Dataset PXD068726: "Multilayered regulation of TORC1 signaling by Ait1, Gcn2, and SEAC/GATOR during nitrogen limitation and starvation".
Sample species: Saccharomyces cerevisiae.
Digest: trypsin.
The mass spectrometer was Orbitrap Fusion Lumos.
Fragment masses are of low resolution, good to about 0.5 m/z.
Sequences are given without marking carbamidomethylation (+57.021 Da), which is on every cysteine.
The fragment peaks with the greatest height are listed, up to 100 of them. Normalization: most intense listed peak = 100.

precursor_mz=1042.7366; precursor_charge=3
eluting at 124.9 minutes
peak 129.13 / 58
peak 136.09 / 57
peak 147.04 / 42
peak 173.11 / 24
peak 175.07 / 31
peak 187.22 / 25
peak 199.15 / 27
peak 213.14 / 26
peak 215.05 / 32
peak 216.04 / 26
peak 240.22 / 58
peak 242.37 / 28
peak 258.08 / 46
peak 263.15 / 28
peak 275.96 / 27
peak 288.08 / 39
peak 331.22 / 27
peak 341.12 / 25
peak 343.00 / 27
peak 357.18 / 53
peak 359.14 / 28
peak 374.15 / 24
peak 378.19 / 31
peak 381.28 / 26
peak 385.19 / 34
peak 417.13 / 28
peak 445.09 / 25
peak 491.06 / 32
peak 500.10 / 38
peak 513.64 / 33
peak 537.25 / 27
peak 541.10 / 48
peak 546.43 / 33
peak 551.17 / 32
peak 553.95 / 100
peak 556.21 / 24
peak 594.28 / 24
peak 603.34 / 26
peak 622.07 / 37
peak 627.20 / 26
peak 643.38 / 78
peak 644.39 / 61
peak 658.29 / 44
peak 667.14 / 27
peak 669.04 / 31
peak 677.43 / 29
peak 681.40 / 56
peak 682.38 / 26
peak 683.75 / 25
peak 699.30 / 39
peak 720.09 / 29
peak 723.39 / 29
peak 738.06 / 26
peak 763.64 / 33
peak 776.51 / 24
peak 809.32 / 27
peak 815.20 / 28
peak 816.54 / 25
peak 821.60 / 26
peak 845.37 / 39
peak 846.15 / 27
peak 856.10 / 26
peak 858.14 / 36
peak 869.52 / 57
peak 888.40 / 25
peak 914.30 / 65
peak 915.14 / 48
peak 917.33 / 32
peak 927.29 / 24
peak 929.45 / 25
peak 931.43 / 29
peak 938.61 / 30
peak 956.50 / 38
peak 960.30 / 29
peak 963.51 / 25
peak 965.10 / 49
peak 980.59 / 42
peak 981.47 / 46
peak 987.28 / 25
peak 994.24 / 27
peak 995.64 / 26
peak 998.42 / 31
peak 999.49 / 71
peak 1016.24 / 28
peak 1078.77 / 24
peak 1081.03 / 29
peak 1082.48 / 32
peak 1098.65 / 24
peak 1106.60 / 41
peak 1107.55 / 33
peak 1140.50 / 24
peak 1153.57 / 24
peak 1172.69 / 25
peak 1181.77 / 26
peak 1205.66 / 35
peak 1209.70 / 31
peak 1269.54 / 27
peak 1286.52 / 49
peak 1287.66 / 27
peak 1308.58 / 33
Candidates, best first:
- DM(ox)DADDS(ph)S(ph)DDEDGDLNELESTPAKIPR, probability 75%
- DM(ox)DADDS(ph)SDDEDGDLNELEST(ph)PAKIPR, probability 5%
- DM(ox)DADDSS(ph)DDEDGDLNELEST(ph)PAKIPR, probability 5%
- DM(ox)DADDS(ph)SDDEDGDLNELES(ph)TPAKIPR, probability 5%
Measured neutral mass: 3125.188 Da
Interpreted peaks under the best match: {"y8": 869.52, "y6": 681.40, "y3": 385.19, "y24 3+": 917.33, "y1": 175.07, "y9": 998.42, "b3": 378.19, "b2": 263.15, "y18 3+": 667.14, "y6 isotope": 682.38}